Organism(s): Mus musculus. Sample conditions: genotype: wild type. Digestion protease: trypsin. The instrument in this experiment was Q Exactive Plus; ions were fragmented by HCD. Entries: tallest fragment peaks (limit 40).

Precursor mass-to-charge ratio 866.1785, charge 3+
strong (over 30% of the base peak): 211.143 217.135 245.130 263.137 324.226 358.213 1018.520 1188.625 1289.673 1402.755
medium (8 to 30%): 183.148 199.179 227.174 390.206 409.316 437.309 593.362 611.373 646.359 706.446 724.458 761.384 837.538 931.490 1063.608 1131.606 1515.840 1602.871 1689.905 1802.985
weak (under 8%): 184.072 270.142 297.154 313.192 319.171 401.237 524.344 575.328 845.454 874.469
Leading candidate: MLILPLIISSLITGLSGLDAK(cam)ASGR - 0.90
PTMs: carbamidomethylation on K21 | Monoisotopic mass: 2595.5033 Da | Mass error: +4.0 ppm | Explained intensity: 87% | Observed mass: 2595.514 Da | Stretches of unproven order: M1-L2, P5-I7, S23-R25
Annotation:
| m/z | ion |
|---|---|
| 319.171 | y3 |
| 390.206 | y4 |
| 575.328 | y5 |
| 646.359 | y6 |
| 761.384 | y7 |
| 874.469 | y8 |
| 931.490 | y9 |
| 1018.520 | y10 |
| 1131.606 | y11 |
| 1188.625 | y12 |
| 1289.673 | y13 |
| 1402.755 | y14 |
| 1515.840 | y15 |
| 1602.871 | y16 |
| 1689.905 | y17 |
| 845.454 | y17^2 |
| 1802.985 | y18 |
| 1063.608 | y21^2 |
| 245.130 | b2 |
| 358.213 | b3 |
| 217.135 | a2 |
| 183.148 | internal LP-28 |
| 199.179 | internal LI-28 |
| 211.143 | internal LP |
| 227.174 | internal LI |
| 324.226 | internal ILP |
| 401.237 | internal IISS |
| 437.309 | internal LILP |
| 524.344 | internal PLIIS |
| 611.373 | internal PLIISS |